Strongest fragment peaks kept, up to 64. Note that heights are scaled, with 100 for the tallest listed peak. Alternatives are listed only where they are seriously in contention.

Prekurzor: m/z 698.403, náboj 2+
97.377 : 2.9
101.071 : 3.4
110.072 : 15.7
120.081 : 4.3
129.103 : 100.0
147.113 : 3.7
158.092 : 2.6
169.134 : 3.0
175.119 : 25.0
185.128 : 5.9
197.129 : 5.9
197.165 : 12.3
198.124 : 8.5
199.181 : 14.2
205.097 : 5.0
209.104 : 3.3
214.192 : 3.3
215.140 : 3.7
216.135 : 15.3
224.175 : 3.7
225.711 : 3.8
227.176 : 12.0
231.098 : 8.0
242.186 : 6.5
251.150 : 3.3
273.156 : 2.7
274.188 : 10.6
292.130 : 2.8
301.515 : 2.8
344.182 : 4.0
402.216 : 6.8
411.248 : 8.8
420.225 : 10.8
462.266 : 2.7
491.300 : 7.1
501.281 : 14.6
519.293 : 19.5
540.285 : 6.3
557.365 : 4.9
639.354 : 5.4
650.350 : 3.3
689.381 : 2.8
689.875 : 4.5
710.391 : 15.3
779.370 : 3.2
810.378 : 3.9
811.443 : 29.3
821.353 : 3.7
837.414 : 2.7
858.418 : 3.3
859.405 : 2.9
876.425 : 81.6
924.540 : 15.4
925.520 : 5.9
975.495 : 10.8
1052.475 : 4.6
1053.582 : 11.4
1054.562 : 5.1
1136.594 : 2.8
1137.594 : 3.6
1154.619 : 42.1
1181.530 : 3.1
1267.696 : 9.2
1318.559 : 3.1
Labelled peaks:
175.12	y1 +R
274.19	y2 +V
411.25	y3 +H
540.29	y4 +E
639.35	y5 +V
710.39	y6 +A
811.44	y7 +T
924.54	y8 +L
1053.58	y9 +E
1154.62	y10 +T
1267.70	y11 +I
242.19	b2 +KI
158.09	y1-NH3
1136.59	y10-H2O
1137.59	y10-NH3
224.18	b2-H2O
214.19	a2
689.88	p-NH3++
344.18	int ITE
110.07	imm. H
Match: KITELTAVEHVR [firm, 99%]
PTMs: none
Chemical formula: C61H106N18O19
Theoretical neutral mass: 1394.7882 Da
Intensity explained: 34%
Bonds covered: 11 of 11
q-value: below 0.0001
Observed mass: 1394.791 Da
Stretches of unproven order: none
Probable co-eluting peptide: LLILHADHEQNC(cam)STSTVR, 3+, precursor 698.69. Ions: b2 227.18, y4 462.27, y6 650.35, y7 810.38, y9 1052.48, y10 1181.53

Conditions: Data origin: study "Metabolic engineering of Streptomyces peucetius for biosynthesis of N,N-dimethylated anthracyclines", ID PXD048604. The sample was prepared from Streptomyces peucetius subsp. caesius. Peptides were generated by digestion with trypsin. Run on Q Exactive HF, fragmented with HCD.